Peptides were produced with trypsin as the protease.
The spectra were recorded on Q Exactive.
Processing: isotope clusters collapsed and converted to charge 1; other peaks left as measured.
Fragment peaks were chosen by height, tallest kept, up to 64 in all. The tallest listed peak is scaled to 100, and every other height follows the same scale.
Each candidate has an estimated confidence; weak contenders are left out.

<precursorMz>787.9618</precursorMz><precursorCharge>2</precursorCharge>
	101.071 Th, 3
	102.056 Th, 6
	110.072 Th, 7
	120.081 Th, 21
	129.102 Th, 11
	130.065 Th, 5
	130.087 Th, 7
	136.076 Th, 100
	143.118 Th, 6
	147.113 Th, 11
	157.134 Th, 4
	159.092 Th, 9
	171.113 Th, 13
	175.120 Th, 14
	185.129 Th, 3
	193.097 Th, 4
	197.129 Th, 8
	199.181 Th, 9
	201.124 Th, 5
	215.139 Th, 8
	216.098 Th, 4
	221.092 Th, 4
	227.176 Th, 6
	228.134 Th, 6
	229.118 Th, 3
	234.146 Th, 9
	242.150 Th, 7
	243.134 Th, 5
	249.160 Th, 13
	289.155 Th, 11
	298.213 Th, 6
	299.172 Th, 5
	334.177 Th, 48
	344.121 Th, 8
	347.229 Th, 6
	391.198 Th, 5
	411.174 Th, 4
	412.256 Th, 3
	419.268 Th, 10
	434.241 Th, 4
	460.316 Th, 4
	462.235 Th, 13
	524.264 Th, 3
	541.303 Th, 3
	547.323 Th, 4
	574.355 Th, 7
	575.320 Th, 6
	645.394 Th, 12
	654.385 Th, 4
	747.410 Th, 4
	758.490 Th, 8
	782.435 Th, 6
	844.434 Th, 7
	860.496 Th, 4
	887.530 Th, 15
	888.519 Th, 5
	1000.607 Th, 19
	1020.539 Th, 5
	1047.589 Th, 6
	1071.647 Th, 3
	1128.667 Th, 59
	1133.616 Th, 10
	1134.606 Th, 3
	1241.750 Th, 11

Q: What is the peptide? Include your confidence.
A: IGYIGAIELANILSK
Probability: 99%

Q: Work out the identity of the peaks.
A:
  136.076 Imm-Y
  1128.667 y11
  334.177 b3
  1000.607 y9
  887.530 y8
  171.113 b2
  645.394 y6
  129.102 y1-H2O
  147.113 y1
  1241.750 y12
  234.146 y2
  199.181 IL-CO internal
  215.139 IE-CO internal
  242.150 IGA internal
  574.355 y5
  130.087 y1-NH3
  227.176 IL internal
  102.056 Imm-E
  575.320 b6
  347.229 y3
  143.118 a2
  228.134 NI internal
  299.172 LAN internal
  243.134 IE internal
  391.198 GYIG internal
  201.124 LS internal
  193.097 GY-CO internal
  460.316 y4
  547.323 a6
  157.134 AI-CO internal
  221.092 GY internal
  185.129 AI internal
  412.256 LANI internal
  1071.647 y10

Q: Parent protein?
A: Leucine-rich repeat protein (LRRP) (Tb11.46.0011, Q386W3), residues 242 to 256.